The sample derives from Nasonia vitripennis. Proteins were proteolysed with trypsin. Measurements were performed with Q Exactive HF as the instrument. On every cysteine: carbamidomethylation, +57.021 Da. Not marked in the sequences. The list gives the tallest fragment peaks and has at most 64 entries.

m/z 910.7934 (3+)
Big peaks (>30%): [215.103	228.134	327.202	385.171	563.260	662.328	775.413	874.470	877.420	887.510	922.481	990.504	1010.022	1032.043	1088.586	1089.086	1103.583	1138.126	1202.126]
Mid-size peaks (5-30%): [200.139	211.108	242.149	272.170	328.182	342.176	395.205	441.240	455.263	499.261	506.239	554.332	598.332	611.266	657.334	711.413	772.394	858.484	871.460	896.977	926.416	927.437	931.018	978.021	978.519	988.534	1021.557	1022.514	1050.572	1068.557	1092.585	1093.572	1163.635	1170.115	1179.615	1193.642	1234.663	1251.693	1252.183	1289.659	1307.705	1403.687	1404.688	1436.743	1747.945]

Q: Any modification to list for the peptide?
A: Affirmative: oxidation on M24.

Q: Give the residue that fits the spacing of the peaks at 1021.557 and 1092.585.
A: The distance between the peaks is 71.028, which fits the residue mass of alanine (A), 71.037.

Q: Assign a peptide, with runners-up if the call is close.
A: DVLPTADPEPAFKDAAAVFLVGSM[+15.9949]PR, high, 90%

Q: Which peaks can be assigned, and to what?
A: y2 = 272.170, y4 = 506.239, y5 = 563.260, y6 = 662.328, y7 = 775.413, y8 = 922.481, y9 = 1021.557, y10 = 1092.585, y12 = 1234.663, y17^2 = 896.977, y19^2 = 1010.022, b2 = 215.103, b3 = 328.182, y5-CH4SO = 499.261, y6-CH4SO = 598.332, y7-CH4SO = 711.413, y8-CH4SO = 858.484, y19-CH4SO^2 = 978.021, AAV internal = 242.149, PTAD internal = 385.171, PTADPE internal = 611.266, y19-CH4SO^2 M+1 = 978.519
Likely interfering peptide: INVQVISDLPTLEKEYPLFAAVNR [z=3] - b2 = 228.134, b3 = 327.202, b4 = 455.263, b5 = 554.332, y8 = 887.510, y9 = 1050.572, y10 = 1179.615, y11 = 1307.705, y15 = 1747.945